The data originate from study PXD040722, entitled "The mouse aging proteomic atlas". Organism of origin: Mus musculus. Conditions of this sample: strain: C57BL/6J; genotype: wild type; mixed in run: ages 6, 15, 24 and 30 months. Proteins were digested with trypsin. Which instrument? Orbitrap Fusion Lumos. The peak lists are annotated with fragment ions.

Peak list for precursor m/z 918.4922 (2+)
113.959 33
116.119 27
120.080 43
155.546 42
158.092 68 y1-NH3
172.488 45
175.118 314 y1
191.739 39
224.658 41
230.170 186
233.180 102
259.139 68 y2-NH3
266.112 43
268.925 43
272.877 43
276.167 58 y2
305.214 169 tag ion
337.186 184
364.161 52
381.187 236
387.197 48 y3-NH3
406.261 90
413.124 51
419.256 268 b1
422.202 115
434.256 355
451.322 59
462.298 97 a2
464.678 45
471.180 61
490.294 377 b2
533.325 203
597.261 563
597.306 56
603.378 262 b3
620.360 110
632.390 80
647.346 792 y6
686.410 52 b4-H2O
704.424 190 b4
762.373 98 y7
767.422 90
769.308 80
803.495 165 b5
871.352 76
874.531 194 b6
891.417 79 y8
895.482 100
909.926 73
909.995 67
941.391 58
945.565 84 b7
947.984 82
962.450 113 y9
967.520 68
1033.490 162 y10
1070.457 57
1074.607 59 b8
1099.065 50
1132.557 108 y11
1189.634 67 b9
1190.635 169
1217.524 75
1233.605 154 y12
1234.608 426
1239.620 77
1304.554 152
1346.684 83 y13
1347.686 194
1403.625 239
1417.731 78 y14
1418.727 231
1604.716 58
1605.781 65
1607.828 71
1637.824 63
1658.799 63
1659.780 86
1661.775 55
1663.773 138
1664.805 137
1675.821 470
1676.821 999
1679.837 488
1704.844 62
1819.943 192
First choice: [+304.2071]-NALTVAAEDSGVQTR
Posterior probability: 0.99
PTMs: a TMTpro tag on the N-terminus
Calculated monoisotopic mass: 1834.9709 Da
Backbone bonds with an ion: 11 of 14
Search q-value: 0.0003
Protein match: Supervillin (Svil, Q8K4L3)
Residues: 911-925
Taxon: Mus musculus
Precursor neutral mass: 1834.970 Da
Residues the ladder does not order: S10-Q13